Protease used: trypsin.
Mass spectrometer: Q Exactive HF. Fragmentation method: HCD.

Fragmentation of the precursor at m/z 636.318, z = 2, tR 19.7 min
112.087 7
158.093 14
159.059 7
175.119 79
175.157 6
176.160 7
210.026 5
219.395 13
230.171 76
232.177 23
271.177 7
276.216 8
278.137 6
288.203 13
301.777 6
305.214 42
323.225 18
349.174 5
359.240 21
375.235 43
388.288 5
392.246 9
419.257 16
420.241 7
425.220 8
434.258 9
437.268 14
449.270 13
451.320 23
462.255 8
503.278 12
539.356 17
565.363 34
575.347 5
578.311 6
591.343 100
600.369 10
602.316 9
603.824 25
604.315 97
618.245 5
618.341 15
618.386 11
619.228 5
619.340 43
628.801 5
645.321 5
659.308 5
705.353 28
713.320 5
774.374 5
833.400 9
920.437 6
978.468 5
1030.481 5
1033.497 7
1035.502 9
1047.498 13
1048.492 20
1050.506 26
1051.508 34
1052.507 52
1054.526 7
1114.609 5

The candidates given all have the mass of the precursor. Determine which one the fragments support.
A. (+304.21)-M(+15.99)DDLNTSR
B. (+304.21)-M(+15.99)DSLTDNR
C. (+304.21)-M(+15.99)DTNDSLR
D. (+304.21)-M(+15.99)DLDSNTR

Select C ((+304.21)-M(+15.99)DTNDSLR).

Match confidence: 0.99
Explained peaks:
imm(R-NH3)	112.087
y_1-NH3	158.093
y_1	175.119
y_2-NH3	271.177
y_2	288.203
tag ion	305.214
y_3	375.235
b_2-CH4SO	503.278
p-CH4SO 2+	604.315
y_6	705.353
b_5-CH4SO	833.400